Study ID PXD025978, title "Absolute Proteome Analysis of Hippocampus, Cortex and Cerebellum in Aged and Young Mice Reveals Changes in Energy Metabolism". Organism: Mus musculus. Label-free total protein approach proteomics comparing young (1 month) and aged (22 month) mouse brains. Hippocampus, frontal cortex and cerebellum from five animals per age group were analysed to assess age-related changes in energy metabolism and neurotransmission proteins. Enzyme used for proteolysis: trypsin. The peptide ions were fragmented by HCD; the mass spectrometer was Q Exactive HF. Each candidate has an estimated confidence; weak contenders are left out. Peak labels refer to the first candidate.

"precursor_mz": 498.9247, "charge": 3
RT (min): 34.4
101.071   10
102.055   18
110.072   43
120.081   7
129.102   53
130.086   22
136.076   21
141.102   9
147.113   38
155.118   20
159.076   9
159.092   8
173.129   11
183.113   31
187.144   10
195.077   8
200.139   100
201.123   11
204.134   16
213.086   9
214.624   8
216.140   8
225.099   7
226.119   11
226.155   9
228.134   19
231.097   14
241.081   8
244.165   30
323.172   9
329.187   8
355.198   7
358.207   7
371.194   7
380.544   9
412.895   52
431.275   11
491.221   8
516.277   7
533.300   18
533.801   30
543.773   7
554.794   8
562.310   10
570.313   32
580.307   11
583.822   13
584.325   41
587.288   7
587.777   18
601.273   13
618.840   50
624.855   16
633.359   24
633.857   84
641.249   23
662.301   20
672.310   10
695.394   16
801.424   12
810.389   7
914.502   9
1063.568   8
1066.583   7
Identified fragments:
101.07	immonium Q
102.06	a1
129.10	y1-H2O
130.09	y1-NH3
147.11	y1
216.14	y4++
231.10	a2
241.08	b2-H2O
329.19	y6++
380.54	y11+++
412.90	y12+++
431.28	y4
570.31	y11++
618.84	y12++
801.42	y8
914.50	y9
Possible identities:
1) EEPPQLSGPEAGRK (0.99)
Formula: C63H103N19O23
Precursor mass error: +3.2 ppm
Matched intensity: 30%
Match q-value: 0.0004
Protein match: Protein PRRC2A (Prrc2a, Q7TSC1)
Residues: 891-904
Taxon: Mus musculus
Stretches of unproven order: P4-Q5, S7-G8, P9-E10, A11-R13